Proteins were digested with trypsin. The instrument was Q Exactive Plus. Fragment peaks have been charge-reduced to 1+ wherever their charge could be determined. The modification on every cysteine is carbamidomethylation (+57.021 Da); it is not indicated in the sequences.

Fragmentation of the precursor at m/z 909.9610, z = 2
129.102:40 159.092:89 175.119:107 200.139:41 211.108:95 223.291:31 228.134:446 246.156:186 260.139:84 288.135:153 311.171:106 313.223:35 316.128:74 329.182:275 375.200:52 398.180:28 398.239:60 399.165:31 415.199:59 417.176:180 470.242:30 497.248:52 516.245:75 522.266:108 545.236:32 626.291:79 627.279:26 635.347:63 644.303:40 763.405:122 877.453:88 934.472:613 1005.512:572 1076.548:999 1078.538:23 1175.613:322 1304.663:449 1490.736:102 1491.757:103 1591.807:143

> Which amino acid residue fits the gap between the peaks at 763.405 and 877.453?
Measured gap 114.048 versus residue mass 114.043: a match to asparagine (N).

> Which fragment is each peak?
ion	m/z
y1	175.119
y2	246.156
y3	375.200
y4	522.266
y5	635.347
y7	763.405
y8	877.453
y9	934.472
y10	1005.512
y11	1076.548
y12	1175.613
y13	1304.663
y14	1490.736
b2	228.134
b3	329.182
b5	644.303
b2-NH3	211.108
b3-H2O	311.171
b4-H2O	497.248
b5-H2O	626.291
b5-NH3	627.279
a2	200.139
int(TW-CO)	260.139
int(TW)	288.135
int(WE)	316.128
int(TWE-H2O)	399.165
int(WEV)	415.199
int(TWE)	417.176
int(TWEV)	516.245
int(QTWE)	545.236
imm(W)	159.092

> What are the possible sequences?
{"VQTWEVAAGNGAIFEAR": "99%"}

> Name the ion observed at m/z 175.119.
m/z 175.119 is labelled y1, which refers to the last residue (R), charge 1+.